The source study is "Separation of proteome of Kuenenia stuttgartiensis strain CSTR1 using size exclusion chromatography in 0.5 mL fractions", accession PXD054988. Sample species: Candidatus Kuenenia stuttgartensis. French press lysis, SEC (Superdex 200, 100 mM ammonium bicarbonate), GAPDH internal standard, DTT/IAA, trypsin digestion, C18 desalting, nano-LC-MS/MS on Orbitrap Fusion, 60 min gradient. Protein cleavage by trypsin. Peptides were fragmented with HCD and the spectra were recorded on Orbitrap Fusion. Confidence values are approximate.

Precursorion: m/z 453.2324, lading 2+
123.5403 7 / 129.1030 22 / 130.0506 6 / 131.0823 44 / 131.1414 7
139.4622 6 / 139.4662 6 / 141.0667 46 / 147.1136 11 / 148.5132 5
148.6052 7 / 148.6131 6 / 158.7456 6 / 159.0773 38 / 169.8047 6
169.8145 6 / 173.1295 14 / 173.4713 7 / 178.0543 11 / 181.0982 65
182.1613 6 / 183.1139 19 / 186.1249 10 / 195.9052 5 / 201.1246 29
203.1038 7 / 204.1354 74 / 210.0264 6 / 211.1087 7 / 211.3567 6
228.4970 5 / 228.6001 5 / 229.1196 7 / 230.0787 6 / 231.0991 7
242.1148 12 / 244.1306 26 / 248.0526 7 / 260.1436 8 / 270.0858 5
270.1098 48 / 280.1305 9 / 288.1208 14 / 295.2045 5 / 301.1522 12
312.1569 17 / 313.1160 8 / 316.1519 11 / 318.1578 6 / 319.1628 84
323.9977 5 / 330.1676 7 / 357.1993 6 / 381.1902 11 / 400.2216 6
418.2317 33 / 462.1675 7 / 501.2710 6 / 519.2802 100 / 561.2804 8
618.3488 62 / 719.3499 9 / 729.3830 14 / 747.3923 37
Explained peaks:
mz,ion
147.11,y1 +K
204.14,y2 +G
319.16,y3 +D
418.23,y4 +V
519.28,y5 +T
260.14,y5++
618.35,y6 +V
747.39,y7 +E
159.08,b2 +GT
288.12,b3 +E
129.10,y1-H2O
186.12,y2-H2O
301.15,y3-H2O
400.22,y4-H2O
501.27,y5-H2O
729.38,y7-H2O
141.07,b2-H2O
270.11,b3-H2O
131.08,a2
173.13,internal VT-CO
183.11,internal VT-H2O
201.12,internal VT
203.10,internal TE-CO
211.11,internal EV-H2O
229.12,internal EV
231.10,internal TE
312.16,internal TEV-H2O
316.15,internal TVD
330.17,internal TEV
Putative peptide: GTEVTVDGK
Posterior probability: 99%
Elemental formula: C37H64N10O16; Share of listed intensity explained: 72%; From protein: Co-chaperonin GroES (groES, Q1PY42); Protein positions: 73-81; Species: Kuenenia stuttgartiensis; Measured neutral mass: 904.450 Da; Termini: one end was not made by the enzyme; Residues the ladder does not order: G1-T2